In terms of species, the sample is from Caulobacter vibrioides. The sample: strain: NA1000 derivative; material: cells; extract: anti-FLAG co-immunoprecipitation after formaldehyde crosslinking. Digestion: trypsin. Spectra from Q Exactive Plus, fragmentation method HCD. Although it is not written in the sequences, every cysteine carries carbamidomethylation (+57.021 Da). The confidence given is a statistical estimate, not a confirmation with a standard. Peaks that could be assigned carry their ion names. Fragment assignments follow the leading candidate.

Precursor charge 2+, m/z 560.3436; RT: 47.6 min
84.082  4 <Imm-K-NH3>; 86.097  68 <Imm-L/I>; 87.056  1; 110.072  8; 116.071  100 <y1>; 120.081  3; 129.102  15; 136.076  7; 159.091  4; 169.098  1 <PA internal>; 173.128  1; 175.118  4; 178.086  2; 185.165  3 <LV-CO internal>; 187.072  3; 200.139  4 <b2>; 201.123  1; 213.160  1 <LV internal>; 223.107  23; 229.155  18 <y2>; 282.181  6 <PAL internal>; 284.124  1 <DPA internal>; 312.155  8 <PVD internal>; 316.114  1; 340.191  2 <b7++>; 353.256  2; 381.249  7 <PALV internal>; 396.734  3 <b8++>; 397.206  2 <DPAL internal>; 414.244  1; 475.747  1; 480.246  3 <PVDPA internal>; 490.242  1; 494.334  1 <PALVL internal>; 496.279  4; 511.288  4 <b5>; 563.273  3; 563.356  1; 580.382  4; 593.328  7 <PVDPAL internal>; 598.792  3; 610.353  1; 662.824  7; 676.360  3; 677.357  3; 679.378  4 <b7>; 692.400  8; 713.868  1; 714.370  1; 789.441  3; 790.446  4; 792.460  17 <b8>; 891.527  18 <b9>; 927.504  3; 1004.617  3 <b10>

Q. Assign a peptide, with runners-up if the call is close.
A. AKPVDPALVLP, secure, 99%

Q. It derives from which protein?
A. Cell division protein DipM (dipM, A0A0H3C9Q9), residues 598 to 608.

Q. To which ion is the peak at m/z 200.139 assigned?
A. Peak m/z 200.139 -> b2: the first 2 residues (AK), charge 1+.